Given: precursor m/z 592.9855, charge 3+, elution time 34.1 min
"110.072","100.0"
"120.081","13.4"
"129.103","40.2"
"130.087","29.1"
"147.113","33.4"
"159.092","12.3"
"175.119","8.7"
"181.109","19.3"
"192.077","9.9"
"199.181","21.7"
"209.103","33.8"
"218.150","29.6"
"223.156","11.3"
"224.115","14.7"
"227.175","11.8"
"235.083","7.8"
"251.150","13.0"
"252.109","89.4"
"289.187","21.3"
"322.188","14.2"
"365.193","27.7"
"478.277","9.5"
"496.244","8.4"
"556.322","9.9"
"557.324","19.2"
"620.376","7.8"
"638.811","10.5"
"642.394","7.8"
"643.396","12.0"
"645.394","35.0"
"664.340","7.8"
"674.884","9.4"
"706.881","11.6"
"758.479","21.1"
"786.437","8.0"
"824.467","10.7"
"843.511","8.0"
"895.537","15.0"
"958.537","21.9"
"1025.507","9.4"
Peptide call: (carb)-AHLLADM(ox)AHISGLVAAK, probability 0.85
Calculated mass: 1775.9352 Da
Precursor error: -0.3 ppm
Source protein: Serine hydroxymethyltransferase, mitochondrial (Shmt2, Q9CZN7)
Residues: 246-262
Organism: Mus musculus
Stretches of unproven order: A1-H2, A5-D6, M7-A8, S11-G12, L13-V14
Fragment ions:
"110.072","100.0" immonium H
"120.081","13.4" unassigned
"129.103","40.2" y(1)-18
"130.087","29.1" y(1)-17
"147.113","33.4" y(1)
"159.092","12.3" unassigned
"175.119","8.7" unassigned
"181.109","19.3" int(AH-28)
"192.077","9.9" unassigned
"199.181","21.7" int(LL-28)
"209.103","33.8" int(AH)
"218.150","29.6" y(2)
"223.156","11.3" int(HL-28)
"224.115","14.7" a(2)
"227.175","11.8" int(LL)
"235.083","7.8" unassigned
"251.150","13.0" int(HL)
"252.109","89.4" b(2)
"289.187","21.3" y(3)
"322.188","14.2" int(AHI)
"365.193","27.7" b(3)
"478.277","9.5" b(4)
"496.244","8.4" unassigned
"556.322","9.9" unassigned
"557.324","19.2" unassigned
"620.376","7.8" unassigned
"638.811","10.5" b(12)^2
"642.394","7.8" unassigned
"643.396","12.0" unassigned
"645.394","35.0" y(7)
"664.340","7.8" b(6)
"674.884","9.4" y(14)-64^2
"706.881","11.6" y(14)^2
"758.479","21.1" y(8)
"786.437","8.0" unassigned
"824.467","10.7" unassigned
"843.511","8.0" unassigned
"895.537","15.0" y(9)
"958.537","21.9" unassigned
"1025.507","9.4" unassigned

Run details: Organism: Mus musculus. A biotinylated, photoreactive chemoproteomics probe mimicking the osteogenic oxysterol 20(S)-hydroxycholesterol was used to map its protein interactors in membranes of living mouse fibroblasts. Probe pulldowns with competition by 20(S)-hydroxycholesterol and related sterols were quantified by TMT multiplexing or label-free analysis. The sample: strain: NIH3T3; material: cell lysate; extract: biotinylated 20(S)-hydroxycholesterol probe pulldown. Protease: trypsin. Tandem mass spectra were obtained by HCD.